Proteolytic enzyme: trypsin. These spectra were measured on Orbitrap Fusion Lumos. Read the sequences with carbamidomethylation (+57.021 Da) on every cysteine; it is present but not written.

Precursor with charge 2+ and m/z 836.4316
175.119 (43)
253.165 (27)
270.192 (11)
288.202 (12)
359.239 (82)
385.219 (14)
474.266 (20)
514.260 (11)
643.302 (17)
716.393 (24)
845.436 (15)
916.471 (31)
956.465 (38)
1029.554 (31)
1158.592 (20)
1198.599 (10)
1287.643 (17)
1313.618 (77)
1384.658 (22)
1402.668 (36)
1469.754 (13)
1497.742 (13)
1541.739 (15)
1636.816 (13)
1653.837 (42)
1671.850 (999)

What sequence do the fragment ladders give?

A precursor at m/z 836.4316 with charge 2+ means a neutral mass of 1670.849 Da.

y fragments, read from the C-terminus, starting with one water and one proton (19.018):
y1 175.119: +156.101 = R
y2 288.202: +113.083 = L/I
y3 359.239: +71.037 = A
y4 474.266: +115.027 = D
y6 716.393: +242.127 = perhaps E + L/I, or K + N (order unknown)
y7 845.436: +129.043 = E
y8 916.471: +71.035 = A
y9 1029.554: +113.083 = L/I
y10 1158.592: +129.038 = E
y11 1287.643: +129.051 = E
y12 1402.668: +115.025 = D
Remainder from the last y ion to MH+: 269.19 = perhaps L/I + R (order unknown)

The b ladder begins at 1.007 (a proton) and is read from the N-terminus:
b2 270.192: +269.185 = perhaps L/I + R (order unknown)
b3 385.219: +115.027 = D
b4 514.260: +129.041 = E
b5 643.302: +129.042 = E
b 956.465: +313.163 = a gap, not read here
b 1198.599: +242.134 = perhaps E + L/I, or K + N (order unknown)
b 1313.618: +115.019 = D
b 1384.658: +71.040 = A
b 1497.742: +113.084 = L/I
From the last b ion to the whole peptide (MH+ - H2O): 156.10 = R

From these steps alone: [269.185 Da]DEELAE[242.134 Da]DALR. Mass does not tell L from I, so L stands for either.

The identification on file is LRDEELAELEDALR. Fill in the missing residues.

LR accounts for the 269.185 gap (calc. 269.185).
LE accounts for the 242.134 gap (calc. 242.127).
Calculated mass 1670.848 Da; observed 1670.849 Da.

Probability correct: 0.99
Peak assignments: 1671.850: p+, 359.239: y3+, 1313.618: b11+, 175.119: y1+, 956.465: b8+, 1402.668: y12+, 916.471: y8+, 1029.554: y9+, 253.165: b2-NH3+, 716.393: y6+, 1384.658: b12+, 474.266: y4+, 1158.592: y10+, 643.302: b5+, 1287.643: y11+, 1541.739: y13-NH3+, 845.436: y7+, 385.219: b3+, 1469.754: a13+, 1497.742: b13+, 288.202: y2+, 514.260: b4+, 270.192: b2+, 1198.599: b10+